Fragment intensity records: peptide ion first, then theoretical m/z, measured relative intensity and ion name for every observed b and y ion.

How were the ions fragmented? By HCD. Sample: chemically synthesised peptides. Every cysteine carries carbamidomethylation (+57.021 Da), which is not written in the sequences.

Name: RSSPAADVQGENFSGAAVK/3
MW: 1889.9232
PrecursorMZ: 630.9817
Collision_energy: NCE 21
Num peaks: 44
147.1128 11 y1
244.1404 1 b2
246.1812 7 y2
250.1348 1 b5 2+
285.6534 4 b6 2+
317.2183 6 y3
331.1725 4 b3
340.1923 1 y7 2+
343.1668 25 b7 2+
388.2554 2 y4
392.7010 52 b8 2+
397.2138 3 y8 2+
445.2769 10 y5
456.7303 9 b9 2+
461.7351 2 y9 2+
485.2411 17 b10 2+
490.2458 6 y10 2+
499.2623 10 b5
532.3090 23 y6
549.7623 9 b11 2+
554.2751 26 y11 2+
570.2994 17 b6
603.8093 8 y12 2+
606.7838 5 b12 2+
661.3228 1 y13 2+
679.3774 15 y7
680.3180 15 b13 2+
685.3264 100 b7
723.8340 4 b14 2+
752.3448 2 b15 2+
780.8863 1 y16 2+
784.3948 41 b8
787.8633 6 b16 2+
793.4203 28 y8
823.3819 7 b17 2+
872.9161 4 b18 2+
912.4534 18 b9
922.4629 12 y9
969.4749 4 b10
979.4843 66 y10
1098.5175 3 b11
1107.5430 21 y11
1206.6113 1 y12
1212.5603 1 b12

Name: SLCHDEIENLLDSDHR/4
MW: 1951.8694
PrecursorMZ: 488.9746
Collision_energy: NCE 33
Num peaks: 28
156.5926 3 y2 2+
175.1190 19 y1
201.1234 17 b2
214.1060 2 y3 2+
249.6101 1 b4 2+
257.6221 8 y4 2+
307.1236 2 b5 2+
312.1779 87 y2
315.1355 12 y5 2+
361.1540 2 b3
371.6776 15 y6 2+
427.2048 6 y3
428.2196 6 y7 2+
485.2411 3 y8 2+
492.7082 3 b8 2+
498.2129 3 b4
514.2368 35 y4
549.7623 4 y9 2+
584.9250 2 y14 3+
606.2717 2 b10 2+
613.2399 10 b5
629.2638 100 y5
728.3392 1 y12 2+
742.3478 36 y6
855.3665 14 b7
969.4749 3 y8
984.4091 9 b8
1098.4520 9 b9

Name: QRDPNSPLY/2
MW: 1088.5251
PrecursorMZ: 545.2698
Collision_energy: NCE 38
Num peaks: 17
182.0812 33 y1
249.1270 1 b4 2+
285.1670 12 b2
295.1652 11 y2
306.1484 9 b5 2+
349.6645 13 b6 2+
392.2180 15 y3
398.1908 8 b7 2+
400.1939 38 b3
454.7329 2 b8 2+
479.2500 3 y4
497.2467 8 b4
611.2896 37 b5
698.3217 100 b6
795.3744 3 b7
908.4584 15 b8
961.4738 1 y8